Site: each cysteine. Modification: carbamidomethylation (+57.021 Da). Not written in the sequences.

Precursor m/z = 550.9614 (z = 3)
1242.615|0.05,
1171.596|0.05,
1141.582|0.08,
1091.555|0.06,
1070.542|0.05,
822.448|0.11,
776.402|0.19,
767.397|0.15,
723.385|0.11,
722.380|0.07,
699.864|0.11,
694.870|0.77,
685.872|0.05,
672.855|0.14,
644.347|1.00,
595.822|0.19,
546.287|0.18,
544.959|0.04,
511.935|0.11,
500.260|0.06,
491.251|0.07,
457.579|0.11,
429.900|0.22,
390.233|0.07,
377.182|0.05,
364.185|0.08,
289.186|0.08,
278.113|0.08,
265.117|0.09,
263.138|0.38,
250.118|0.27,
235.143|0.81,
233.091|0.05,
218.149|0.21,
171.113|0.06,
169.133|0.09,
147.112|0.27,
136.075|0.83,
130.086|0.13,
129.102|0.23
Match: VYTPVSDRTEITAAK
Confidence: confident
Also possible: none found
Formula: C72H119N19O25
Error: -0.0 ppm
Share of listed intensity explained: 77%
Cleavages seen: 9 of 14
Residues whose order the peaks leave open: S6-I11
Fragment annotation: 147.112 = y1 | 218.149 = y2 | 289.186 = y3 | 390.233 = y4 | 546.287 = y10(2+) | 595.822 = y11(2+) | 644.347 = y12(2+) | 429.900 = y12(3+) | 694.870 = y13(2+) | 776.402 = y14(2+) | 263.138 = b2 | 364.185 = b3 | 129.102 = y1-H2O | 130.086 = y1-NH3 | 685.872 = y13-H2O(2+) | 767.397 = y14-H2O(2+) | 235.143 = a2 | 544.959 = prec-H2O(3+) | 265.117 = internal-YT | 136.075 = imm Y

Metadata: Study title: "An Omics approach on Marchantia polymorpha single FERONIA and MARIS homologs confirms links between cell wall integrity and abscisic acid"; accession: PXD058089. Taxon: Marchantia polymorpha. Sample conditions: run type: fraction series; material: thallus with rhizoids; pooled conditions: Tak-1, Tak-2, Mpfer-1, Mpmri-1; extract: strong cation exchange fractionation; fraction: SCX fraction 8. The enzyme used for digestion was trypsin. MS instrument: Q Exactive Plus | fragmentation: HCD.